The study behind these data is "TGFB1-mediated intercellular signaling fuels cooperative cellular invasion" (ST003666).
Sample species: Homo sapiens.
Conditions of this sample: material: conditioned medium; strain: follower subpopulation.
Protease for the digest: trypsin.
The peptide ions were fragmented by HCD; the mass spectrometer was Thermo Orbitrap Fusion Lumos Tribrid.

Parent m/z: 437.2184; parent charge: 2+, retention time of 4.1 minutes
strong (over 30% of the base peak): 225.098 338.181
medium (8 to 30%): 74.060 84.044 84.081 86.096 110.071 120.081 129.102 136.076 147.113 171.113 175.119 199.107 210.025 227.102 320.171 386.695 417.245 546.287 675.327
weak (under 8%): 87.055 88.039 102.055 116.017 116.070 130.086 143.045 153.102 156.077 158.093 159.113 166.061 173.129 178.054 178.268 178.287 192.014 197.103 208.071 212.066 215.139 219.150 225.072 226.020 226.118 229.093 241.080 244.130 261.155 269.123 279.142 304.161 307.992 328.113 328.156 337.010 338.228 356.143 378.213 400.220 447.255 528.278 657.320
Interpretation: TPEEIER
Probability: 0.90
Competing matches: TPEELER (0.05)
Calculated mass: 872.4240 Da
Precursor mass error: -2.0 ppm
Explained intensity: 31%
Backbone bonds with an ion: 6 of 6
Neutral mass: 872.422 Da
Marked peaks (top candidate): a1 at 74.060, immonium E-H2O at 84.044, immonium L/I at 86.096, immonium E at 102.055, y1-NH3 at 158.093, a2 at 171.113, y1 at 175.119, b2 at 199.107, y2 at 304.161, internal-PEE at 356.143, y6^2 at 386.695, y3-NH3 at 400.220, y3 at 417.245, y4-H2O at 528.278, y4 at 546.287, y5-H2O at 657.320, y5 at 675.327